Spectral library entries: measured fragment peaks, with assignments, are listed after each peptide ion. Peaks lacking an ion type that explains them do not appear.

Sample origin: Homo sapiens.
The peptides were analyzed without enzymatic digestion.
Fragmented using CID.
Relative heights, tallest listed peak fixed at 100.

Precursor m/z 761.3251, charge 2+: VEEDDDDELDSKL
229.118  8.3 [b2]; 260.197  6.0 [y2]; 313.150  4.2 [DSK-H2O internal]; 331.163  2.4 [DSK internal]; 342.090  1.3 [EDD-H2O internal]; 347.229  24.9 [y3]
358.160  10.2 [b3]; 360.106  2.9 [EDD internal]; 444.246  8.4 [y4-H2O]; 462.256  52.5 [y4]; 473.189  8.7 [b4]; 475.132  1.6 [EDDD internal]
557.331  2.4 [y5-H2O]; 570.207  2.4 [b5-H2O]; 575.339  25.6 [y5]; 588.214  13.8 [b5]; 638.262  2.3 [y11-H2O²⁺]; 647.271  13.3 [y11²⁺]
685.227  3.0 [b6-H2O]; 686.772  10.9 [b12-H2O²⁺]; 695.781  5.1 [b12²⁺]; 703.238  14.2 [b6]; 704.379  13.8 [y6]; 711.791  15.0 [y12²⁺]
752.320  23.5 [precursor-H2O²⁺]; 800.257  5.6 [b7-H2O]; 818.268  14.7 [b7]; 819.407  17.2 [y7]; 929.297  10.0 [b8-H2O]; 934.436  20.1 [y8]
947.312  23.1 [b8]; 1042.390  11.1 [b9-H2O]; 1049.464  25.5 [y9]; 1060.395  34.8 [b9]; 1157.407  6.9 [b10-H2O]; 1164.492  43.9 [y10]
1175.422  41.1 [b10]; 1244.444  10.0 [b11-H2O]; 1262.455  24.7 [b11]; 1275.514  19.3 [y11-H2O]; 1293.532  100.0 [y11]; 1404.572  2.9 [y12-H2O]
1422.587  4.4 [y12]
How sure: almost certain, 99%

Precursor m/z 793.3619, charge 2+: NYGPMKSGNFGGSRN
490.234  8.4 [y5]; 617.779  6.1 [y12-NH3²⁺]; 626.294  17.3 [y12²⁺]; 637.295  7.5 [y6]; 646.292  14.8 [y13-NH3²⁺]; 654.811  62.2 [y13²⁺]
727.332  8.6 [b14²⁺]; 727.827  15.0 [y14-NH3²⁺]; 736.339  27.9 [y14²⁺]; 784.852  100.0 [precursor-NH3²⁺]; 808.369  14.0 [y8]; 878.368  15.9 [y9-NH3]
895.402  41.2 [y9]; 1023.493  14.4 [y10]; 1251.587  8.3 [y12]; 1308.608  8.3 [y13]
How sure: almost certain, 99%

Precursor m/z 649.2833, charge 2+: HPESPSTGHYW
235.116  9.0 [b2]; 346.148  5.8 [b3-H2O]; 368.161  12.5 [y2]; 456.700  12.2 [b9-H2O²⁺]; 465.706  22.3 [b9²⁺]; 538.235  16.4 [b10-H2O²⁺]
547.238  25.5 [b10²⁺]; 580.752  27.4 [y10²⁺]; 640.277  100.0 [precursor-H2O²⁺]; 775.337  3.2 [b8-H2O]; 793.337  6.0 [b8]; 912.394  8.2 [b9-H2O]
930.400  7.2 [b9]; 934.407  8.6 [y8]; 1063.452  12.2 [y9]; 1160.508  4.9 [y10]
How sure: almost certain, 99%

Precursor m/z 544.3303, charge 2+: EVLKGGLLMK
278.150  7.0 [y2]; 391.238  3.6 [y3]; 430.275  8.6 [y8²⁺]; 535.326  100.0 [precursor-H2O²⁺]; 618.365  23.1 [y6]; 746.451  9.6 [y7]
859.538  7.5 [y8]; 941.562  6.2 [b9]
How sure: almost certain, 99%